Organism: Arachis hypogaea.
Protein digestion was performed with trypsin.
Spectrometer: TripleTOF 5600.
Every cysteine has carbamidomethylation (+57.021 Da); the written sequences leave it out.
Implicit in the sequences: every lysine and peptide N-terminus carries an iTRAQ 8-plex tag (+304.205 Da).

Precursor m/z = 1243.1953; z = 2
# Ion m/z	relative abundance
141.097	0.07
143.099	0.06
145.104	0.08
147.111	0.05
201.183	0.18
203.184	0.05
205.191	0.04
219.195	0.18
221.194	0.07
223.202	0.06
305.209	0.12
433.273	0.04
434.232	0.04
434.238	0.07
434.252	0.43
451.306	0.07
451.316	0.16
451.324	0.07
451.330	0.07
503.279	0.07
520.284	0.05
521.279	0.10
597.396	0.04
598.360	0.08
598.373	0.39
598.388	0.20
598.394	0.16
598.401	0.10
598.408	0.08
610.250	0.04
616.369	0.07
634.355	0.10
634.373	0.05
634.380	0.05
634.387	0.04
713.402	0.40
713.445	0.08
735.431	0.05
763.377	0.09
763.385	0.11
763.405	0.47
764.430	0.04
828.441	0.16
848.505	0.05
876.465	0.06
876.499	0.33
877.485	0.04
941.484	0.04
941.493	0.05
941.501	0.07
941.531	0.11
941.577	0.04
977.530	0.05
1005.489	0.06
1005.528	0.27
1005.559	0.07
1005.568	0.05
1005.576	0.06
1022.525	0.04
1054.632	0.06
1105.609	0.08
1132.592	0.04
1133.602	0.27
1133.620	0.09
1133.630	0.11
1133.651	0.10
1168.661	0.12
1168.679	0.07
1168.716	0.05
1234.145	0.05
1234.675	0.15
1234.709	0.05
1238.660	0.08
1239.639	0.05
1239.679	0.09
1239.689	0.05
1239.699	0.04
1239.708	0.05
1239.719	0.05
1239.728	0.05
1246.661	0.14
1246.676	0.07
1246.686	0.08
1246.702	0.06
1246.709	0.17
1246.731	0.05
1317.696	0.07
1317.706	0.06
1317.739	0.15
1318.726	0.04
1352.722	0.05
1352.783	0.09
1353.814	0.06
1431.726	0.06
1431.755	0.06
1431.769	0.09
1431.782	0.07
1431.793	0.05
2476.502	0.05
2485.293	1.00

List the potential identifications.
#1 ESLEIEQLANILDDFK	confident, 99%

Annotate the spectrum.
434.252 b1 | 451.316 y1 | 503.279 b2-H2O | 521.279 b2 | 598.388 y2 | 616.369 b3-H2O | 634.373 b3 | 713.402 y3 | 763.405 b4 | 828.441 y4 | 848.505 a5 | 876.499 b5 | 941.531 y5 | 1005.528 b6 | 1105.609 a7 | 1133.602 b7 | 1168.661 y7 | 1234.675 precursor-NH3++ | 1239.689 y8 | 1246.686 b8 | 1317.706 b9 | 1352.783 y9 | 1431.769 b10

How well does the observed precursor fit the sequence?
Error +7.5 ppm vs. calculated m/z 1243.1859.

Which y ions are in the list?
y1, y2, y3, y4, y5, y7, y8 and y9.

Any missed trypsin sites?
The peptide contains none.

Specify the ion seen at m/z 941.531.
Identity of m/z 941.531: y5 - the last 5 residues (LDDFK), charge 1+.